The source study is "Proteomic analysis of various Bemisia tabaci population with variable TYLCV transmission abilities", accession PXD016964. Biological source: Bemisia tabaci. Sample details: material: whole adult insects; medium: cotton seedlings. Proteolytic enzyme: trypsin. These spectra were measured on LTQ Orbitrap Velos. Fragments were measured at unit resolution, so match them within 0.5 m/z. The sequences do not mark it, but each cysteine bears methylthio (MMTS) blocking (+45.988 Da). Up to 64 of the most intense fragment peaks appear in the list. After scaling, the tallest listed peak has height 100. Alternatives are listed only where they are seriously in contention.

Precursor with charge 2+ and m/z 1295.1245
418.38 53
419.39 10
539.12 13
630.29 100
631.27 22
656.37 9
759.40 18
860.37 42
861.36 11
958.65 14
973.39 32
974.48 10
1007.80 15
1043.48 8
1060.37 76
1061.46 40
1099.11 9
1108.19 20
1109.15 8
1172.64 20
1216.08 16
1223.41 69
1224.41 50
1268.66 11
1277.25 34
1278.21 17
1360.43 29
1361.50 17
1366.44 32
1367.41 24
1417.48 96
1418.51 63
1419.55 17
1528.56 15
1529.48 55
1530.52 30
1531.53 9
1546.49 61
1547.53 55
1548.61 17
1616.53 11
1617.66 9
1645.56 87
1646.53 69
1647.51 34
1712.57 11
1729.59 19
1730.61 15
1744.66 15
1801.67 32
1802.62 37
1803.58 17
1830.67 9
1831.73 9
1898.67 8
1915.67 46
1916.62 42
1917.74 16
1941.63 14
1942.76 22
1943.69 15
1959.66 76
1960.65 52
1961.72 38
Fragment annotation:
  630.29 y6
  631.27 y6 M+1
  860.37 y8
  861.36 y8 M+1
  973.39 y9
  974.48 y9 M+1
  1007.80 y19^2
  1043.48 b11
  1060.37 y10
  1061.46 y10 M+1
  1099.11 y21-H2O^2
  1108.19 y21^2
  1172.64 y22^2
  1216.08 y23^2
  1223.41 y11
  1224.41 y11 M+1
  1360.43 y12
  1361.50 y12 M+1
  1366.44 b14
  1367.41 b14 M+1
  1417.48 y13
  1418.51 y13 M+1
  1528.56 y14-H2O
  1529.48 b15
  1530.52 b15 M+1
  1546.49 y14
  1547.53 y14 M+1
  1616.53 b16
  1617.66 b16 M+1
  1645.56 y15
  1646.53 y15 M+1
  1712.57 b17-NH3
  1729.59 b17
  1730.61 b17 M+1
  1744.66 y16
  1801.67 y17
  1802.62 y17 M+1
  1830.67 b18
  1831.73 b18 M+1
  1898.67 y18-NH3
  1915.67 y18
  1916.62 y18 M+1
  1942.76 b19-NH3
  1943.69 b19-NH3 M+1
  1959.66 b19
  1960.65 b19 M+1
Leading candidate: SASESLVNGVVEGHYSLTEPDGSVR - confident, 99%
PTMs: none | Chemical formula: C109H173N31O42 | Mass error: -0.4 ppm | Cleavages seen: 17 of 24 | Protein: Cuticle protein (BEMITA_LOCUS4223, A0A9P0G4C0) | Measured neutral mass: 2588.234 Da | Stretches of unproven order: S1-A2, S5-L6, P20-R25